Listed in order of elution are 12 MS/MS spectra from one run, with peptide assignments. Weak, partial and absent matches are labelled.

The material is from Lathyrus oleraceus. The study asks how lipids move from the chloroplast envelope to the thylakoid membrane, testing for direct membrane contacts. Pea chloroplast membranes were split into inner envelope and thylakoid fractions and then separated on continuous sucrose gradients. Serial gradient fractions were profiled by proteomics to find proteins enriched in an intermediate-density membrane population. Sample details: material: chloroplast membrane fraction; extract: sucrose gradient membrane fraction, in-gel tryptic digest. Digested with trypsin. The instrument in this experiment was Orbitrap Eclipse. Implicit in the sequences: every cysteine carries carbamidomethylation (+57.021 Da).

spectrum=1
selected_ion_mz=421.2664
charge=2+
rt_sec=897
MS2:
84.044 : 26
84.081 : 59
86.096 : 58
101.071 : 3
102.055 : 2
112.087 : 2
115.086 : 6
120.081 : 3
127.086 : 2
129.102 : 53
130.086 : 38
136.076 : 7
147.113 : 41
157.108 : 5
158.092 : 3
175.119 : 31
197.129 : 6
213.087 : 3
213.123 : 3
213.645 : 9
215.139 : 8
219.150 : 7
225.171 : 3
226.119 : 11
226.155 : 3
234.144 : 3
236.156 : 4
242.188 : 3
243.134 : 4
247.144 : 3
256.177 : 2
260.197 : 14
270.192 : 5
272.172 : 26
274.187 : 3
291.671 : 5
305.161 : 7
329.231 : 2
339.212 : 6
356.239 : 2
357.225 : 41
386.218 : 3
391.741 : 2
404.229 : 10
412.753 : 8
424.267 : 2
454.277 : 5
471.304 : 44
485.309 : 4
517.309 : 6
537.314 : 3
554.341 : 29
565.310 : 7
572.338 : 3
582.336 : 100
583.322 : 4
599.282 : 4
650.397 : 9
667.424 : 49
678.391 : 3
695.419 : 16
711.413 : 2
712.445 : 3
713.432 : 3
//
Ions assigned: no ion series assigned
Best hit: not identified

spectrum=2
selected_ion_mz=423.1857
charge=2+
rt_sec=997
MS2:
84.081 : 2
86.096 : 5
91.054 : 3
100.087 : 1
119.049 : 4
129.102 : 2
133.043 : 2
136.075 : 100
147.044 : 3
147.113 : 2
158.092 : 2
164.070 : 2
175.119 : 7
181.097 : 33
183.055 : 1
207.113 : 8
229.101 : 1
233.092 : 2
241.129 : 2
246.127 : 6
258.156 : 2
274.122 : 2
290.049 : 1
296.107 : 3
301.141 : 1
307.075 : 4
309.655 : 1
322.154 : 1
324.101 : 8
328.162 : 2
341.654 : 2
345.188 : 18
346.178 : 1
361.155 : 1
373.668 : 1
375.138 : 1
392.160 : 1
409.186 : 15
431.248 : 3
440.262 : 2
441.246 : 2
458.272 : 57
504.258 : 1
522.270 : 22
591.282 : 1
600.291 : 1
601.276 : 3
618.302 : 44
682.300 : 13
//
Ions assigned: no ion series assigned
Best hit: no peptide assigned

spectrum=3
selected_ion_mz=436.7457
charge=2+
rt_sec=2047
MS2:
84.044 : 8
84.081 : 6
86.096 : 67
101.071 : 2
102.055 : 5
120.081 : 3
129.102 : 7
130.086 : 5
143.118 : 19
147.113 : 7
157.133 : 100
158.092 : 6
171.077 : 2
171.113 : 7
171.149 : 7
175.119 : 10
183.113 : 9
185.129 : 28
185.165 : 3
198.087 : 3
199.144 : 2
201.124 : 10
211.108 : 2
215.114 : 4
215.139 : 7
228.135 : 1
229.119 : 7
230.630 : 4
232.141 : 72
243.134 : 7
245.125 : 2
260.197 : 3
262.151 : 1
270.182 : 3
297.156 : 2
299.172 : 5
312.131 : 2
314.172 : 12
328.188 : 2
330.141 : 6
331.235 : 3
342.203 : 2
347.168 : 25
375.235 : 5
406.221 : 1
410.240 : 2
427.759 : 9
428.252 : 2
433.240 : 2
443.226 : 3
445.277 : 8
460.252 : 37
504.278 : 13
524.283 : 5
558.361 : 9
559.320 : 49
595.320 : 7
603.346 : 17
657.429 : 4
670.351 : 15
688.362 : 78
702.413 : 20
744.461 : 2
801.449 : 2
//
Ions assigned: 84.044 = imm(E-H2O), 84.081 = imm(K-NH3), 86.096 = imm(L/I), 101.071 = imm(Q), 102.055 = imm(E), 129.102 = y1-H2O, 130.086 = y1-NH3, 143.118 = internal-GL-CO, 147.113 = y1, 157.133 = a2, 171.113 = internal-GL, 185.129 = b2, 215.139 = internal-LE-CO, 243.134 = internal-LE, 299.172 = internal-GLQ, 314.172 = b3, 428.252 = y4-NH3, 445.277 = y4, 559.320 = y5, 670.351 = y6-H2O, 688.362 = y6, 801.449 = y7
Best hit: ALENGLQK
ID confidence: 0.80
Likely co-fragmented peptide: QSVINALK [z=2] - 260.197 = y2, 331.235 = y3, 558.361 = y5, 657.429 = y6, 744.461 = y7

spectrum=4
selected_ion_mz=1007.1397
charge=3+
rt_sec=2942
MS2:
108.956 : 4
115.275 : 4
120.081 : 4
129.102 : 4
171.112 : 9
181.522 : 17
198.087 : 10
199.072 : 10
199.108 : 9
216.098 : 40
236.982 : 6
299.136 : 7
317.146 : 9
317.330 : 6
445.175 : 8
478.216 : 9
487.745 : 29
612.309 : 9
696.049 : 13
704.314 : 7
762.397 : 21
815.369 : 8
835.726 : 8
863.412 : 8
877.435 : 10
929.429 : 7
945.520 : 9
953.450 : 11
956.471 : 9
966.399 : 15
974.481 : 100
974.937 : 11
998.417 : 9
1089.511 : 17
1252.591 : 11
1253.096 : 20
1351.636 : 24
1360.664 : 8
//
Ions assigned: no ion series assigned
Best hit: no reliable match

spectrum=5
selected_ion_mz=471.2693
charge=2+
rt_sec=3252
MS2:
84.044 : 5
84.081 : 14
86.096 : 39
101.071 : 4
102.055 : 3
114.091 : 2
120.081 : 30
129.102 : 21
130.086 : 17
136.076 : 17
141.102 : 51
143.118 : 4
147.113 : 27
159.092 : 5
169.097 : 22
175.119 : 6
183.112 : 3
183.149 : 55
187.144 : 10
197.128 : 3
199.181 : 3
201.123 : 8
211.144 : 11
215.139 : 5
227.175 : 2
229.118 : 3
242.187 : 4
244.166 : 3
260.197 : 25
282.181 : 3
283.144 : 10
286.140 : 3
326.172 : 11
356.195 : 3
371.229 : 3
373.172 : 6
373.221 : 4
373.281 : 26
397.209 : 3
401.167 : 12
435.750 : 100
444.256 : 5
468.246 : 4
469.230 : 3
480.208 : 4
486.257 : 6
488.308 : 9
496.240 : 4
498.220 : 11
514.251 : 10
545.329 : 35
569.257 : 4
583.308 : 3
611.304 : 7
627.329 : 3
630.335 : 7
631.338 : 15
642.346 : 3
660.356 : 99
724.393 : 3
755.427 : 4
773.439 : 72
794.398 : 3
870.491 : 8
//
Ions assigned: 84.044 = imm(E-H2O), 84.081 = imm(K-NH3), 86.096 = imm(L/I), 102.055 = imm(E), 129.102 = y1-H2O, 130.086 = y1-NH3, 147.113 = y1, 242.187 = y2-H2O, 260.197 = y2, 286.140 = b3, 373.281 = y3, 569.257 = b6
Best hit: TPSGEPLLK
ID confidence: 0.45

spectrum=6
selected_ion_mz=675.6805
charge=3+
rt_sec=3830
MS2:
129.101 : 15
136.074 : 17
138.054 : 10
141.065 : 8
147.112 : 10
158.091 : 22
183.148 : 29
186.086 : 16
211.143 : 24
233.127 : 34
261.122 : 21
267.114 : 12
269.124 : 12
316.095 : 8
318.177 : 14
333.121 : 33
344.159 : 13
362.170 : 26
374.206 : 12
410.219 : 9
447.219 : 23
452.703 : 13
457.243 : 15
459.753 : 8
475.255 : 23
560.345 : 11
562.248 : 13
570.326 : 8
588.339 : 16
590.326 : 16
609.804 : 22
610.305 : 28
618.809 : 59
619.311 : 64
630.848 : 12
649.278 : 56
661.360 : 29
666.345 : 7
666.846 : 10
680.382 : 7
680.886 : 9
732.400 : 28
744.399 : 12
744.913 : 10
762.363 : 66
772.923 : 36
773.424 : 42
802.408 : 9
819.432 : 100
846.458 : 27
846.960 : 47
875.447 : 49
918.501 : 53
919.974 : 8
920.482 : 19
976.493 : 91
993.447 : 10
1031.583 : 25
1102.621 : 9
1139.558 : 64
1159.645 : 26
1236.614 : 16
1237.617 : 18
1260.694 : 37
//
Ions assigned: no ion series assigned
Best hit: unassigned
Seems to contain ions of: LPYTLLSDEGNK [z=2] - 147.112 = y1, 211.143 = b2, 318.177 = y3, 374.206 = b3, 447.219 = y4, 475.255 = b4, 562.248 = y5, 588.339 = b5, 649.278 = y6, 762.363 = y7, 875.447 = y8, 976.493 = y9, 1139.558 = y10, 1236.614 = y11

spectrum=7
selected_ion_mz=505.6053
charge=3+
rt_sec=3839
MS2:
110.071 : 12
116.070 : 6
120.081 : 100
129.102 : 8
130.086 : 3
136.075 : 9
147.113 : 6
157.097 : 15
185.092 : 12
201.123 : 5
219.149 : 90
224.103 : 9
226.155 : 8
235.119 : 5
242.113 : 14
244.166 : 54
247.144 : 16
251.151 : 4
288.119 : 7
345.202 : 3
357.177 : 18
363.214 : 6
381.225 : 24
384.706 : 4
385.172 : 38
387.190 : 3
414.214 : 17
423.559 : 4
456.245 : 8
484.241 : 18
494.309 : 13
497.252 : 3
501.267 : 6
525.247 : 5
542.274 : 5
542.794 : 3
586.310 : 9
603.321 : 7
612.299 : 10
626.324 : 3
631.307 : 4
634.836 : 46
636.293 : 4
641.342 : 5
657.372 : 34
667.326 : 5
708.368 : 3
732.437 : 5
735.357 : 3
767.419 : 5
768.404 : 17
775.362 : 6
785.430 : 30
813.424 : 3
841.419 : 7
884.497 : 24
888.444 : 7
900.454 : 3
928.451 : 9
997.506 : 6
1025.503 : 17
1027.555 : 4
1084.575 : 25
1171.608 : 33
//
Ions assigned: no ion series assigned
Best hit: no peptide assigned

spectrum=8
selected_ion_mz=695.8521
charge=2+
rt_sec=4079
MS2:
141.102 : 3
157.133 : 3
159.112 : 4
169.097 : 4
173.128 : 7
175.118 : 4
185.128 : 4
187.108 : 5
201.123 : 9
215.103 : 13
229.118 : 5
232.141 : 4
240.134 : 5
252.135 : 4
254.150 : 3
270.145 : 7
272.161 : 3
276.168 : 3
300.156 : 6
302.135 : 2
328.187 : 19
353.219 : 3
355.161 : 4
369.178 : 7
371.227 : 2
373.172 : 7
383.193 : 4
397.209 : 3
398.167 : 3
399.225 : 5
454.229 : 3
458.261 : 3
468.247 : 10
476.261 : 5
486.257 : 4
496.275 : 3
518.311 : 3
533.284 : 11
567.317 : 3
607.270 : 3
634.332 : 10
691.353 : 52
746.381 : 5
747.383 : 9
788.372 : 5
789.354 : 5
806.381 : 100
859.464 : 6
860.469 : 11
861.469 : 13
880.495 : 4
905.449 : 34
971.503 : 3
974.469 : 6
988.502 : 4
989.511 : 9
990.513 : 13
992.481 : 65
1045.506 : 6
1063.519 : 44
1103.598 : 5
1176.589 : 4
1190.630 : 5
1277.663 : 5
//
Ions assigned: no ion series assigned
Best hit: not identified

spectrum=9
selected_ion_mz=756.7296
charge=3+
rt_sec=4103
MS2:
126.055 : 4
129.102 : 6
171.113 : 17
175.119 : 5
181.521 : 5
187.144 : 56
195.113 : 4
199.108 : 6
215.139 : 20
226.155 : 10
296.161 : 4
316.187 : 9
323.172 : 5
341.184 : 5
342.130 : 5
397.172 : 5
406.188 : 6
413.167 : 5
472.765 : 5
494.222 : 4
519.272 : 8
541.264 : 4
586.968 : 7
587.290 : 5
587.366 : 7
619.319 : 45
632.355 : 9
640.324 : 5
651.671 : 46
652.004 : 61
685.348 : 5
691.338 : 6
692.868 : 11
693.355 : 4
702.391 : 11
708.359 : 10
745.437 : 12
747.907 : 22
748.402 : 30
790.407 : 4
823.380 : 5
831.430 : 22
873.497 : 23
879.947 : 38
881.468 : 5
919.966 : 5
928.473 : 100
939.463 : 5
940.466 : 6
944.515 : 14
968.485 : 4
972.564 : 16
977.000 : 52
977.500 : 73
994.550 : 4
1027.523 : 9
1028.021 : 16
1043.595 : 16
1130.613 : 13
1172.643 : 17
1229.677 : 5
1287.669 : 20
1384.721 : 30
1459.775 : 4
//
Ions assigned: no ion series assigned
Best hit: not identified
Seems to contain ions of: KPDEAVQLLLACR [z=2] - 175.119 = y1, 226.155 = b2, 341.184 = b3, 406.188 = y3, 519.272 = y4, 541.264 = b5, 632.355 = y5, 745.437 = y6, 873.497 = y7, 881.468 = b8, 972.564 = y8, 1172.643 = y10, 1287.669 = y11, 1384.721 = y12

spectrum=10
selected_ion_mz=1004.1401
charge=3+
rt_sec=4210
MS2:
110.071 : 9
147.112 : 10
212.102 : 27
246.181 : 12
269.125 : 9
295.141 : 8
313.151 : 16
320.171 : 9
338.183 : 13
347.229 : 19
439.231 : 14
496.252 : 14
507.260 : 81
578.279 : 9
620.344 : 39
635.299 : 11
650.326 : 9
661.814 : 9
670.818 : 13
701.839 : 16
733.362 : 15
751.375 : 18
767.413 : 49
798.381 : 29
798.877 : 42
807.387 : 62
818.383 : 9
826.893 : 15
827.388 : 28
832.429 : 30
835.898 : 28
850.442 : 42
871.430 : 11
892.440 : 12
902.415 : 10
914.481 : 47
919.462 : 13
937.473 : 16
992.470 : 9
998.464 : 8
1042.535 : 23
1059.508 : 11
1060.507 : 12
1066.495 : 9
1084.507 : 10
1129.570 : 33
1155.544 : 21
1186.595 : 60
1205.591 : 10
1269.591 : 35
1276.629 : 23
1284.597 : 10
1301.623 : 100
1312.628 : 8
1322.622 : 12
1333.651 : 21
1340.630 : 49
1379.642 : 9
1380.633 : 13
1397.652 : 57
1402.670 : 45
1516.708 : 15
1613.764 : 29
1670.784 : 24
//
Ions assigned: no ion series assigned
Best hit: none found

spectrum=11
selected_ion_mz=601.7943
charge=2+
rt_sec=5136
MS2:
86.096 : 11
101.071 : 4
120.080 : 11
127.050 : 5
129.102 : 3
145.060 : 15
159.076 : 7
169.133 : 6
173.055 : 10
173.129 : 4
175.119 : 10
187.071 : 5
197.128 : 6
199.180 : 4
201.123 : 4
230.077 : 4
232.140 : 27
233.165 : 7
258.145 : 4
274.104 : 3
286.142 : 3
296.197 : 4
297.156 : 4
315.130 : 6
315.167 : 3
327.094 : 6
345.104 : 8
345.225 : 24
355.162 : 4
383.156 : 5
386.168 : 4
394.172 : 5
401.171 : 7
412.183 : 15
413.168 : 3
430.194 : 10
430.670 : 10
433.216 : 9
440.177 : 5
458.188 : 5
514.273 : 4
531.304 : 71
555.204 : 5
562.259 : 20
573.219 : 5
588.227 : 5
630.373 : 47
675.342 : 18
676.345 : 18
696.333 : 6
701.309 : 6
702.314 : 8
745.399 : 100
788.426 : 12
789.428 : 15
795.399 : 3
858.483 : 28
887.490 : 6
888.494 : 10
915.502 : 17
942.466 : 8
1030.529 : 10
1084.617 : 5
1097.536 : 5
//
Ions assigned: no ion series assigned
Best hit: unknown

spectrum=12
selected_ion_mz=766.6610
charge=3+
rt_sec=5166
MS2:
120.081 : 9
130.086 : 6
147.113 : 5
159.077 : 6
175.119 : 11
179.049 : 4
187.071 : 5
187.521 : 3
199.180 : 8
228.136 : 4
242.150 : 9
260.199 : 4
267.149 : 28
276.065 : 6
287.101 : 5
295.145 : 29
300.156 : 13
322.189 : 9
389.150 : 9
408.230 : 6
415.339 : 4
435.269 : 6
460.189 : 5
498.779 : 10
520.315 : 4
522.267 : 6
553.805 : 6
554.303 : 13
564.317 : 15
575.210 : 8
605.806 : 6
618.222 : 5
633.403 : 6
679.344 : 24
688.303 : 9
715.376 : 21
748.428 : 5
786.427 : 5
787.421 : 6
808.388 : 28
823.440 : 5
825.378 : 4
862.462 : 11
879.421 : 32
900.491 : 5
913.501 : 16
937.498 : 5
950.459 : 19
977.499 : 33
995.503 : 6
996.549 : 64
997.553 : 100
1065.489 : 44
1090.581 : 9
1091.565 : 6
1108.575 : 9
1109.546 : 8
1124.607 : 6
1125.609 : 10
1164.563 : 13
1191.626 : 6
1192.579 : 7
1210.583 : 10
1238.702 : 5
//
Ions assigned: no ion series assigned
Best hit: no peptide assigned